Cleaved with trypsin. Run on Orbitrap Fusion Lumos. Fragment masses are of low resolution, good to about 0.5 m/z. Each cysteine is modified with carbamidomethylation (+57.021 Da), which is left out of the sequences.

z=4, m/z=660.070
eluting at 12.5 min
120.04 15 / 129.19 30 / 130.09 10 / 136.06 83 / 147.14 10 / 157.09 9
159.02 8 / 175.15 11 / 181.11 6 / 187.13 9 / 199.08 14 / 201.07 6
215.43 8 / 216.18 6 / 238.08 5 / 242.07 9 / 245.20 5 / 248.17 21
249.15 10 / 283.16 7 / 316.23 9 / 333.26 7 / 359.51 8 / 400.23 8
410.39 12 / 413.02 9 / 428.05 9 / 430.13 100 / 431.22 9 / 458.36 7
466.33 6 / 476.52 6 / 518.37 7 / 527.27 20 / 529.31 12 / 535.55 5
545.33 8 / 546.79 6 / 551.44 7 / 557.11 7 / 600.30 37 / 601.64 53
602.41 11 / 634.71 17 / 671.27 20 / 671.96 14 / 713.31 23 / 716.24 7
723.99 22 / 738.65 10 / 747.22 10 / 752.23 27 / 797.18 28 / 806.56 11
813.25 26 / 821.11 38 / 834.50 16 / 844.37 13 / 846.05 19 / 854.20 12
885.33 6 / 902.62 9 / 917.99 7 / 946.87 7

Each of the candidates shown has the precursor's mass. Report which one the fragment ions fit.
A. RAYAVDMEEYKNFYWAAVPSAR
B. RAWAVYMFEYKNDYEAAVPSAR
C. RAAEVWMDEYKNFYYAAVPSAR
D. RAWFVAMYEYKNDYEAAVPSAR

Option: C; peptide: RAAEVWMDEYKNFYYAAVPSAR. Ion types: b and y; matched: 7 for A, 10 for B, 16 for C and 9 for D.

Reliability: 0.99
Annotation:
* 175.15 = y(1)
* 333.26 = y(3)
* 430.13 = y(4)
* 529.31 = y(5)
* 600.30 = y(6)
* 671.27 = y(7)
* 834.50 = y(8)
* 428.05 = b(4)
* 527.27 = b(5)
* 713.31 = b(6)
* 844.37 = b(7)
* 747.22 = b(12)²⁺
* 821.11 = b(13)²⁺
* 902.62 = b(14)²⁺
* 157.09 = y(1)-H2O
* 129.19 = a(1)
* 400.23 = a(4)
* 120.04 = imm(F)
* 136.06 = imm(Y)
* 159.02 = imm(W)
* 431.22 = y(4) 13C